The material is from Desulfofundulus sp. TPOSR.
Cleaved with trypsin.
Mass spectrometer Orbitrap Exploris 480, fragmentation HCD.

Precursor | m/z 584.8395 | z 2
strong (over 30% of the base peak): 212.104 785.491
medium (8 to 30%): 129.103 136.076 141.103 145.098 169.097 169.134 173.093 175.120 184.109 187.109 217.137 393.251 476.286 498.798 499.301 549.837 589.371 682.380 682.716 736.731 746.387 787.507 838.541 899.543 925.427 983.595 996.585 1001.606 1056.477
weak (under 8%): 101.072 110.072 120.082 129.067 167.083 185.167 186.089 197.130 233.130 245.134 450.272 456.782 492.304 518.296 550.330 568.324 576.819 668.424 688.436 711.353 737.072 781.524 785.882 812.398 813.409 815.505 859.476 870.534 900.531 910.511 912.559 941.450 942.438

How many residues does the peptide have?
The peptide is 11 residues long.

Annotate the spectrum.
145.10 a2; 173.09 b2; 175.12 y1; 393.25 y7^2; 450.27 y8^2; 476.29 y4; 498.80 y9^2; 499.30 y9^2+i; 589.37 y5; 688.44 y6; 785.49 y7; 899.54 y8; 996.59 y9

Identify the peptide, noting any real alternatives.
TAPNPVLSTIR (confident)

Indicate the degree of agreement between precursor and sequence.
From the calculated m/z, 584.8379, an error of +2.8 ppm follows.

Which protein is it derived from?
NADH-quinone oxidoreductase subunit F (GFC01_06635, A0A6N7IQZ9, Desulfofundulus thermobenzoicus), residues 530 to 540 (other genes whose proteins hold it: 4).

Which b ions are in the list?
b2.

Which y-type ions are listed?
y1, y4, y5, y6, y7, y8 and y9.